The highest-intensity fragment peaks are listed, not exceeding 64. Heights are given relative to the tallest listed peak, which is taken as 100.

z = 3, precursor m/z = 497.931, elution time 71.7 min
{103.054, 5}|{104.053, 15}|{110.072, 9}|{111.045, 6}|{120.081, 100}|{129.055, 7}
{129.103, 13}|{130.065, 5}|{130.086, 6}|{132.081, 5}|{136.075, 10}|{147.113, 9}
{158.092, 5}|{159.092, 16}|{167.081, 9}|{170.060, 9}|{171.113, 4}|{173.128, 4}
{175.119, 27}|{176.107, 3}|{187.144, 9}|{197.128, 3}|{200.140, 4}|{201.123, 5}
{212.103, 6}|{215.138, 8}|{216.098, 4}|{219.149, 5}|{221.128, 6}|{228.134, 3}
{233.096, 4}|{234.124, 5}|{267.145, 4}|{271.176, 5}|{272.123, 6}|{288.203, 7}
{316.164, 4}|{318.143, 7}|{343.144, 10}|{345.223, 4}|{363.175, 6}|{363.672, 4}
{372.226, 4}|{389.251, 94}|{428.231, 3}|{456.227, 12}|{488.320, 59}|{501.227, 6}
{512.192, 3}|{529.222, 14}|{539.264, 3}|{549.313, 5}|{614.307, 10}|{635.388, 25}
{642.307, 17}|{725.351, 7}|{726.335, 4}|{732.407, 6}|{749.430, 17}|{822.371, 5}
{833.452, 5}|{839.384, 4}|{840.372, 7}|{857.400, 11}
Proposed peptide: WPGGMLTNFVTIR [0.99]
Modified residues: none | Molecular formula: C69H106N18O17S | Explained intensity: 72% | Bonds covered: 8 of 12 | Measured neutral mass: 1490.771 Da | Residues the ladder does not order: W1-M5
Peak assignments: imm. M at 104.053, imm. F at 120.081, y1-17 at 158.092, imm. W at 159.092, int(VT-28) at 173.128, y1 at 175.119, int(LT-28) at 187.144, int(LT-18) at 197.128, int(VT) at 201.123, int(PGG) at 212.103, int(LT) at 215.138, int(TN) at 216.098, y2-17 at 271.176, y2 at 288.203, int(PGGM) at 343.144, y3-17 at 372.226, y3 at 389.251, int(PGGML) at 456.227, y4 at 488.320, a5 at 501.227, b5 at 529.222, y5 at 635.388, b6 at 642.307, b7-18 at 725.351, y6-17 at 732.407, y6 at 749.430, y7-17 at 833.452, b8-18 at 839.384, b8-17 at 840.372, b8 at 857.400

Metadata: organism=Maribacter sp. MAR_2009_72. Proteins were cut into peptides with trypsin. Fragmentation was carried out by HCD, with Q Exactive HF as the instrument.